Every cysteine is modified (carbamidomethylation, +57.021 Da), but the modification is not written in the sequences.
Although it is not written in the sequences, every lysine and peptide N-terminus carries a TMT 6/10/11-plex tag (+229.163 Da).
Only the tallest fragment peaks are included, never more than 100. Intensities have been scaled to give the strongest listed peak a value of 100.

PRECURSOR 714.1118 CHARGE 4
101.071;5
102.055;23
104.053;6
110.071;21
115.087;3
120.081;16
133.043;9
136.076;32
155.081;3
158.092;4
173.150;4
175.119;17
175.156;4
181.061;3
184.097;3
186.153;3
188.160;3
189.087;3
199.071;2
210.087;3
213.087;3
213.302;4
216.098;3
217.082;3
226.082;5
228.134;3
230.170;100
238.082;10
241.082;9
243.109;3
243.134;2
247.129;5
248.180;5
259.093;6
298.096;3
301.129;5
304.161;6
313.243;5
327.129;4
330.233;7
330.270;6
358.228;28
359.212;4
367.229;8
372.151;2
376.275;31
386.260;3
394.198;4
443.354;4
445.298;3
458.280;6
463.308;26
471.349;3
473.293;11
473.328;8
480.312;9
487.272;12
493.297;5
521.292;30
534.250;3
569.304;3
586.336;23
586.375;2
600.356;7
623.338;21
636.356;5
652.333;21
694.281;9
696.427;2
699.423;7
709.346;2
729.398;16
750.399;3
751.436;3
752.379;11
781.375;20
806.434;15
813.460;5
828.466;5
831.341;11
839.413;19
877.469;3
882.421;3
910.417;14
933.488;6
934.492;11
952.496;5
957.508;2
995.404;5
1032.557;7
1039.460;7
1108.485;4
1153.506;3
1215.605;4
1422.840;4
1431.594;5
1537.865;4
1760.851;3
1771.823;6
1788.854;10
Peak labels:
m/z 101.071: imm. Q
m/z 102.055: imm. E
m/z 104.053: imm. M
m/z 133.043: imm. C(cam)
m/z 136.076: imm. Y
m/z 230.170: cleaved tag
m/z 330.233: a1
m/z 358.228: b1
m/z 376.275: y1
m/z 445.298: y2-H2O
m/z 463.308: y2
m/z 493.297: a2
m/z 521.292: b2
m/z 586.375: internal-DKI
m/z 623.338: y3
m/z 636.356: internal-YDK
m/z 652.333: b3
m/z 750.399: internal-NYDK
m/z 752.379: y4
m/z 781.375: b4
m/z 839.413: y5
m/z 882.421: a5
m/z 910.417: b5
m/z 934.492: y6-H2O
m/z 952.496: y6
m/z 1039.460: b6
m/z 1153.506: b7
m/z 1422.840: y8
m/z 1431.594: b9
m/z 1537.865: y9
m/z 1760.851: a10
m/z 1771.823: b10-NH3
m/z 1788.854: b10
ID: QYMEEENYDKIISECSK (99%)
Mods: only the fixed ones
Theoretical neutral mass: 2852.4181 Da
Share of listed intensity explained: 55%
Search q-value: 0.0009
Protein's organism: Homo sapiens
Neutral mass: 2852.418 Da

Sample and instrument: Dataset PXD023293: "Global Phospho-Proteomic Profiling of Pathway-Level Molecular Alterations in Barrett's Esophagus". Sample: Homo sapiens. Sample details: material: esophageal biopsy; multiplexed: Barrett's esophagus, paired adjacent normal and non-Barrett's control biopsies. The peptides result from digestion with trypsin. The spectra were recorded on Q Exactive HF-X. Fragment m/z values are singly charged equivalents where a charge could be assigned, and as recorded otherwise.